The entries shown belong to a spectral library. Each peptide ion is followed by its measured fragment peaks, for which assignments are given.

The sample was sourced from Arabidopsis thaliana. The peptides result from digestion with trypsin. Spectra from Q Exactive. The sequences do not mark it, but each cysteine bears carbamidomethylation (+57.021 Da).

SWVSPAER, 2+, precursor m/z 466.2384
mz 120.0820 | abundance 256
mz 129.0670 | abundance 51
mz 129.1030 | abundance 258
mz 130.0660 | abundance 44
mz 130.0870 | abundance 70
mz 132.0820 | abundance 260
mz 136.0770 | abundance 62
mz 147.1140 | abundance 85
mz 157.0980 | abundance 62
mz 158.0940 | abundance 18 | ann y1-NH3
mz 159.0780 | abundance 17
mz 159.0910 | abundance 112 | ann imm W
mz 169.0980 | abundance 20 | ann internal PA
mz 169.1350 | abundance 22
mz 170.0610 | abundance 16
mz 175.1200 | abundance 249 | ann y1
mz 183.0930 | abundance 21
mz 185.1660 | abundance 69
mz 187.0880 | abundance 359
mz 187.1080 | abundance 57 | ann internal VS
mz 197.1300 | abundance 43
mz 201.1250 | abundance 25
mz 213.1610 | abundance 18
mz 215.1410 | abundance 22
mz 226.1200 | abundance 21
mz 229.0960 | abundance 18
mz 236.6310 | abundance 17 | ann y4²⁺
mz 237.1250 | abundance 23
mz 240.1000 | abundance 23
mz 244.1300 | abundance 43
mz 246.1250 | abundance 688 | ann a2
mz 258.1640 | abundance 15
mz 261.1570 | abundance 48
mz 267.1490 | abundance 44
mz 274.1200 | abundance 597 | ann b2
mz 274.1890 | abundance 24
mz 315.1690 | abundance 19
mz 341.1480 | abundance 15
mz 355.1270 | abundance 24
mz 375.2000 | abundance 18 | ann y3
mz 438.3200 | abundance 23
mz 447.2410 | abundance 20
mz 455.2280 | abundance 91 | ann y4-NH3
mz 457.2560 | abundance 16
mz 460.2230 | abundance 15 | ann b4
mz 472.2560 | abundance 245 | ann y4
mz 472.3270 | abundance 22
mz 507.2380 | abundance 25
mz 529.2760 | abundance 41
mz 541.2710 | abundance 19 | ann y5-H2O
mz 542.2630 | abundance 55 | ann y5-NH3
mz 559.2860 | abundance 687 | ann y5
mz 574.3400 | abundance 16
mz 575.3080 | abundance 20
mz 618.2740 | abundance 16
mz 628.4120 | abundance 19
mz 635.2970 | abundance 68
mz 640.3420 | abundance 48 | ann y6-H2O
mz 658.3560 | abundance 999 | ann y6
mz 675.3450 | abundance 18
mz 676.3510 | abundance 51
mz 721.3290 | abundance 126
mz 782.3620 | abundance 15
mz 820.4040 | abundance 17
Match probability: 99%

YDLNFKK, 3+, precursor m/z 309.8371
mz 120.0540 | abundance 32
mz 120.0820 | abundance 469 | ann imm F
mz 129.0670 | abundance 24
mz 129.1030 | abundance 367 | ann y1-H2O
mz 130.0870 | abundance 86 | ann y1-NH3
mz 136.0760 | abundance 999 | ann imm Y
mz 138.0920 | abundance 25
mz 141.0670 | abundance 28
mz 141.1030 | abundance 45
mz 147.0450 | abundance 118
mz 147.1140 | abundance 98 | ann y1
mz 156.1030 | abundance 30
mz 157.1340 | abundance 17
mz 158.0920 | abundance 35
mz 173.0930 | abundance 11
mz 175.1200 | abundance 120
mz 183.1140 | abundance 70
mz 184.0980 | abundance 35
mz 187.1090 | abundance 33
mz 190.1090 | abundance 41
mz 197.1060 | abundance 18
mz 197.1290 | abundance 188
mz 201.1240 | abundance 673 | ann internal DL-CO
mz 214.1300 | abundance 11
mz 215.1150 | abundance 54
mz 215.1400 | abundance 75
mz 217.0990 | abundance 17
mz 225.1240 | abundance 17
mz 228.1350 | abundance 28 | ann internal LN
mz 229.1180 | abundance 52 | ann internal DL
mz 231.1500 | abundance 16
mz 232.1410 | abundance 349
mz 233.0910 | abundance 35
mz 234.1240 | abundance 103 | ann internal NF-CO
mz 244.1670 | abundance 25
mz 251.1040 | abundance 27 | ann a2
mz 257.1990 | abundance 33 | ann y2-H2O
mz 258.1830 | abundance 20 | ann y2-NH3
mz 260.1520 | abundance 24 | ann y4-NH3²⁺
mz 261.9720 | abundance 34
mz 262.1190 | abundance 44 | ann internal NF
mz 272.1730 | abundance 19
mz 275.2090 | abundance 101 | ann y2
mz 276.1720 | abundance 75 | ann internal FK
mz 279.1000 | abundance 18 | ann b2
mz 286.1550 | abundance 24
mz 294.1840 | abundance 11
mz 325.2060 | abundance 43 | ann y5²⁺
mz 328.1670 | abundance 18
mz 343.1650 | abundance 19 | ann internal DLN
mz 362.1830 | abundance 23
mz 373.1870 | abundance 39
mz 379.2100 | abundance 391
mz 382.7210 | abundance 22 | ann y6²⁺
mz 391.2030 | abundance 19 | ann b6²⁺
mz 401.2880 | abundance 18
mz 402.2920 | abundance 26
mz 422.2780 | abundance 97 | ann y3
mz 492.2970 | abundance 22
mz 501.2830 | abundance 11
mz 502.2770 | abundance 18
mz 519.2950 | abundance 90 | ann y4-NH3
mz 536.3210 | abundance 244 | ann y4
mz 660.3860 | abundance 16
Match probability: 99%

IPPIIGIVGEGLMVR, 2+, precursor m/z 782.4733
mz 120.0820 | abundance 99
mz 126.0560 | abundance 54
mz 129.1030 | abundance 39
mz 130.0870 | abundance 20
mz 136.0760 | abundance 35
mz 147.1140 | abundance 32
mz 157.1350 | abundance 60
mz 175.1200 | abundance 83 | ann y1
mz 183.1500 | abundance 397 | ann a2
mz 185.1300 | abundance 45
mz 195.1140 | abundance 40 | ann internal PP
mz 199.1820 | abundance 38 | ann internal II-CO
mz 201.1240 | abundance 20
mz 211.1460 | abundance 323 | ann b2
mz 214.1200 | abundance 21
mz 227.1770 | abundance 12 | ann internal II
mz 228.1350 | abundance 23
mz 245.0770 | abundance 34
mz 261.9730 | abundance 57
mz 280.2030 | abundance 19 | ann a3
mz 284.1980 | abundance 25 | ann internal IIG
mz 308.1980 | abundance 270 | ann b3
mz 324.2300 | abundance 41 | ann internal PII
mz 374.1360 | abundance 19
mz 375.0580 | abundance 30
mz 381.2520 | abundance 59 | ann internal PIIG
mz 392.1470 | abundance 111
mz 393.2880 | abundance 106 | ann a4
mz 421.2830 | abundance 260 | ann b4
mz 466.3370 | abundance 16
mz 477.2430 | abundance 26
mz 478.3070 | abundance 51 | ann internal PPIIG
mz 494.3340 | abundance 38 | ann internal PIIGI
mz 505.2350 | abundance 40
mz 506.3710 | abundance 32 | ann a5
mz 534.3690 | abundance 56 | ann b5
mz 563.3950 | abundance 33 | ann a6
mz 575.3370 | abundance 130 | ann y5
mz 591.3910 | abundance 95 | ann b6
mz 674.3270 | abundance 26
mz 677.4040 | abundance 62 | ann y13²⁺
mz 690.4620 | abundance 45
mz 704.3810 | abundance 31 | ann y6
mz 725.9310 | abundance 999 | ann y14²⁺
mz 761.4020 | abundance 256 | ann y7
mz 763.3990 | abundance 18
mz 788.4300 | abundance 24
mz 841.5140 | abundance 12
mz 860.4710 | abundance 268 | ann y8
mz 875.4680 | abundance 34
mz 876.5170 | abundance 17
mz 884.4710 | abundance 33
mz 973.5560 | abundance 99 | ann y9
mz 975.5260 | abundance 24
mz 976.4870 | abundance 22
mz 997.5450 | abundance 31
mz 998.5640 | abundance 12
mz 1030.5780 | abundance 584 | ann y10
mz 1143.6630 | abundance 372 | ann y11
mz 1167.7120 | abundance 32
mz 1254.7390 | abundance 19
mz 1256.7480 | abundance 94 | ann y12
mz 1353.8020 | abundance 882 | ann y13
mz 1450.8660 | abundance 20 | ann y14
Match probability: 99%

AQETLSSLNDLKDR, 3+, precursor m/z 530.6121
mz 120.0820 | abundance 199
mz 127.0870 | abundance 72
mz 129.0670 | abundance 62
mz 129.1030 | abundance 806
mz 130.0870 | abundance 266
mz 136.0760 | abundance 343
mz 143.1190 | abundance 393
mz 147.1130 | abundance 310
mz 155.0820 | abundance 165
mz 157.1340 | abundance 154
mz 166.0500 | abundance 388
mz 171.1130 | abundance 75
mz 171.1500 | abundance 266
mz 173.1290 | abundance 248 | ann internal LS-CO
mz 175.1200 | abundance 788 | ann y1
mz 183.0780 | abundance 593 | ann b2-NH3
mz 187.1090 | abundance 184
mz 187.1450 | abundance 480 | ann internal TL-CO
mz 195.0760 | abundance 78
mz 200.1040 | abundance 728 | ann b2
mz 201.1250 | abundance 189 | ann internal LS
mz 213.0880 | abundance 312 | ann internal ET-H2O
mz 215.1410 | abundance 191 | ann internal TL
mz 221.1300 | abundance 85
mz 231.0990 | abundance 177 | ann internal ET
mz 241.0830 | abundance 157
mz 247.1090 | abundance 169
mz 261.9740 | abundance 67
mz 274.1030 | abundance 137
mz 290.1480 | abundance 210 | ann y2
mz 326.1730 | abundance 173
mz 329.1460 | abundance 64 | ann b3
mz 380.7030 | abundance 79 | ann y6²⁺
mz 409.2120 | abundance 62
mz 413.1680 | abundance 149 | ann b4-NH3
mz 418.2430 | abundance 267 | ann y3
mz 426.2250 | abundance 78
mz 437.2480 | abundance 65 | ann y7²⁺
mz 480.7630 | abundance 196 | ann y8²⁺
mz 487.2470 | abundance 79
mz 501.2880 | abundance 87
mz 515.7680 | abundance 69 | ann y9-NH3²⁺
mz 524.2790 | abundance 468 | ann y9²⁺
mz 567.3660 | abundance 94
mz 580.8190 | abundance 81 | ann y10²⁺
mz 616.3460 | abundance 79
mz 631.3580 | abundance 240
mz 636.3600 | abundance 220
mz 646.3560 | abundance 270 | ann y5
mz 686.8600 | abundance 83 | ann y12-H2O²⁺
mz 695.8700 | abundance 75 | ann y12²⁺
mz 710.8450 | abundance 69
mz 731.3740 | abundance 78
mz 743.3780 | abundance 174 | ann y6-NH3
mz 750.4010 | abundance 73
mz 751.3900 | abundance 66 | ann y13-NH3²⁺
mz 760.3980 | abundance 883 | ann y6
mz 873.4830 | abundance 327 | ann y7
mz 960.5140 | abundance 581 | ann y8
mz 973.4970 | abundance 205
mz 1029.5300 | abundance 62 | ann y9-H2O
mz 1030.5240 | abundance 95 | ann y9-NH3
mz 1047.5450 | abundance 999 | ann y9
mz 1160.6360 | abundance 171 | ann y10
Match probability: 99%